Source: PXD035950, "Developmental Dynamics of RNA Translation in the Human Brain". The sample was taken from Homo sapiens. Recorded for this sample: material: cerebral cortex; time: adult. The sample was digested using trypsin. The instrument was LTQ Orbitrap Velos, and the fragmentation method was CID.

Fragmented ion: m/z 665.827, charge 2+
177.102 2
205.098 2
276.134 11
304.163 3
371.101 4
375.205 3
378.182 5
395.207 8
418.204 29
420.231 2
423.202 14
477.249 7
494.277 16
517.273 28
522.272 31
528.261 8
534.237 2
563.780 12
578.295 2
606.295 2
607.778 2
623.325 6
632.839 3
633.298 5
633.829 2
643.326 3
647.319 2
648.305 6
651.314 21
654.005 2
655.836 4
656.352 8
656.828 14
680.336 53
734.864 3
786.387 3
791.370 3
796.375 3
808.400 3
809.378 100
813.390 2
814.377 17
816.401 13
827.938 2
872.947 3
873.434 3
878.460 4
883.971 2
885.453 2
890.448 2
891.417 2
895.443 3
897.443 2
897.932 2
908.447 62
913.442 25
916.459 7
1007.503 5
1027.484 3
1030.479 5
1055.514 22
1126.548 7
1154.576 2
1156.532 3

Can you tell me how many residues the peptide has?
Its length is 11 residues.

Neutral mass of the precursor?
First m/z − 1.00728, then × 2: 1329.639 Da.

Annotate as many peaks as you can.
809.378 is y6, 908.447 is y7, 680.336 is y5, 522.272 is b5, 418.204 is y3, 517.273 is y4, 913.442 is b8, 1055.514 is y8, 651.314 is b6, 814.377 is b7, 494.277 is a5, 423.202 is b4, 563.780 is y9^2, 276.134 is b3, 528.261 is y8^2, 395.207 is a4, 1126.548 is y9, 633.298 is b6-H2O, 1027.484 is b9, 791.370 is y6-H2O, 895.443 is b8-H2O, 1156.532 is b10, 304.163 is y2, 786.387 is a7, 205.098 is b2, 885.453 is a8, 177.102 is a2, 891.417 is y7-NH3

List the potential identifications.
GFAFVQ[Deamidated]YVNER (confidence 99%)

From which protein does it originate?
Heterogeneous nuclear ribonucleoproteins C1/C2 (HNRNPC, P07910), residues 51 to 61.

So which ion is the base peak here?
The ion y6 accounts for m/z 809.378: the last 6 residues (QYVNER), charge 1+.

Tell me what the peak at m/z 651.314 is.
mz=651.314; ion=b6; description=the first 6 residues (GFAFVQ), charge 1+